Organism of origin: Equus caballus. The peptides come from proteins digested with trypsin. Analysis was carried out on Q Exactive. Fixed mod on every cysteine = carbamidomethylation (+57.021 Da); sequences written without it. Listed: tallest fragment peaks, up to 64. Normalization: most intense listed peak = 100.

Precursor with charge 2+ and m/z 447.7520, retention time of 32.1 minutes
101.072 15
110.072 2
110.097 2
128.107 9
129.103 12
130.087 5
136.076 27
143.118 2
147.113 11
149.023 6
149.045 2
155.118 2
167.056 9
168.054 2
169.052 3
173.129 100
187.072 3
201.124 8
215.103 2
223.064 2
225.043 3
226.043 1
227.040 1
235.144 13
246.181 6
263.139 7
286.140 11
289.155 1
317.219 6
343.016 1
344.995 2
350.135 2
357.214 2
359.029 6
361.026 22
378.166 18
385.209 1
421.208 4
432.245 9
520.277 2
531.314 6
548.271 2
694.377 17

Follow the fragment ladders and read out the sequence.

The neutral mass is 893.489 Da for the 2+ precursor at m/z 447.7520.

Here is the y series, read from the C-terminus and starting from water plus a proton (19.018):
y1 147.113: +128.095 = K
y2 246.181: +99.068 = V
y3 317.219: +71.038 = A
y4 432.245: +115.026 = D
y5 531.314: +99.069 = V
y6 694.377: +163.063 = Y
Step from the final y ion to the whole peptide (MH+): 200.12 = tentatively L/I + S, or T + V, order unknown

That gives <200.12>YVDAVK; these steps do not settle the rest.

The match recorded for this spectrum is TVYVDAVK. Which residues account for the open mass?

TV accounts for the 200.12 gap (calc. 200.116).
Calculated mass 893.486 Da; observed 893.489 Da.

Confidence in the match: 99%
Fragment ions: y1-H2O (129.103) | y1-NH3 (130.087) | Imm-Y (136.076) | y1 (147.113) | a2 (173.129) | int DA (187.072) | b2 (201.124) | int VD (215.103) | int VY-CO (235.144) | y2 (246.181) | int VY (263.139) | int VDA (286.140) | y3 (317.219) | int YVD (378.166) | int VDAV (385.209) | y4 (432.245) | y5 (531.314) | y6 (694.377)